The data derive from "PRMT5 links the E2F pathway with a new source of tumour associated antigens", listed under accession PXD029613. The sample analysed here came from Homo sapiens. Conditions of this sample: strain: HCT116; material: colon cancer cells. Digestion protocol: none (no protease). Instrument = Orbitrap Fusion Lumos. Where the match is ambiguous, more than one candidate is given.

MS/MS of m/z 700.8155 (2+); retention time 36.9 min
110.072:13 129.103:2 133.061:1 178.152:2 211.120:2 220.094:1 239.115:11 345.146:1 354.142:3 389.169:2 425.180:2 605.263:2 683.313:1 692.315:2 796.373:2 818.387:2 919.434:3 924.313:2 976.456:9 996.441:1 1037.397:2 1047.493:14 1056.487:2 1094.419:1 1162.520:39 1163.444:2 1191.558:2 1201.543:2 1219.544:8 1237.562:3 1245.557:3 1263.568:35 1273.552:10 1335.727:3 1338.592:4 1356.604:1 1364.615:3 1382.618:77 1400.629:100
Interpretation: HTDAGTGRPYYY
Match confidence: 99%
Modifications: none; Chemical formula: C63H85N17O20; Monoisotopic mass: 1399.6157 Da; Mass error: +0.5 ppm; Intensity explained: 67%; Cleavages seen: 9 of 11; From protein: Rho GTPase-activating protein 27 (ARHGAP27, Q6ZUM4); Taxon: Homo sapiens; Observed mass: 1399.616 Da; Residues the ladder does not order: G7-R8, P9-Y10
Peak labels:
110.072 13 imm(H)
129.103 2 ?
133.061 1 ?
178.152 2 ?
211.120 2 a(2)+
220.094 1 ?
239.115 11 b(2)+
345.146 1 y(2)+
354.142 3 b(3)+
389.169 2 ?
425.180 2 b(4)+
605.263 2 y(4)+
683.313 1 ?
692.315 2 ?
796.373 2 b(8)+
818.387 2 y(6)+
919.434 3 y(7)+
924.313 2 ?
976.456 9 y(8)+
996.441 1 ?
1037.397 2 ?
1047.493 14 y(9)+
1056.487 2 b(10)+
1094.419 1 ?
1162.520 39 y(10)+
1163.444 2 ?
1191.558 2 a(11)+
1201.543 2 b(11)-H2O+
1219.544 8 b(11)+
1237.562 3 ?
1245.557 3 y(11)-H2O+
1263.568 35 y(11)+
1273.552 10 ?
1335.727 3 ?
1338.592 4 ?
1356.604 1 ?
1364.615 3 ?
1382.618 77 ?
1400.629 100 p+